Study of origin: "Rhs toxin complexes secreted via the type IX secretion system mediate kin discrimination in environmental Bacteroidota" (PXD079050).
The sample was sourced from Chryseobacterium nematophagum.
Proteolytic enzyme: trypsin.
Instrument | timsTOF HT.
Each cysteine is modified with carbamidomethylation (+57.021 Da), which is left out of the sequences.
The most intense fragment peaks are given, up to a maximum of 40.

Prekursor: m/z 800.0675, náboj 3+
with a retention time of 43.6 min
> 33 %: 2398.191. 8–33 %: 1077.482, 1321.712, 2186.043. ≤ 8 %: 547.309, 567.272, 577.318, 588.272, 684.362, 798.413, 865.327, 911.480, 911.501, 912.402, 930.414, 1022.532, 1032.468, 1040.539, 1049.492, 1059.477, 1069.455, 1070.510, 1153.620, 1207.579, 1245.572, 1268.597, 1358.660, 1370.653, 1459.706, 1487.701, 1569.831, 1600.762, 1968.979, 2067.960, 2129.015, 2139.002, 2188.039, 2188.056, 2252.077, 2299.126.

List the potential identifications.
VIGCHFDTFPAIEINHESALK, probability 99%

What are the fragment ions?
y5 (547.31), b5 (567.27), y10++ (577.32), y6 (684.36), y7 (798.41), y8 (911.50), b8-H2O (912.40), b8 (930.41), y9-H2O (1022.53), y9 (1040.54), a9 (1049.49), b9-H2O (1059.48), b9 (1077.48), y10 (1153.62), b11 (1245.57), y12 (1321.71), b12 (1358.66), a13 (1459.71), b13 (1487.70), y14 (1569.83), y17 (1968.98), b18 (2067.96), y18 (2129.02), b19 (2139.00), y19 (2186.04), b20 (2252.08), y20 (2299.13), parent (2398.19)

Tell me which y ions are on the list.
y5, y6, y7, y8, y9, y10, y12, y14, y17, y18, y19 and y20.

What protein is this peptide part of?
Metal-dependent hydrolase (D1632_11690, A0A3M7L8F6), residues 188 to 208; it is shared, with other genes numbering 1.

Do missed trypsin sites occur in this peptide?
No missed cleavages.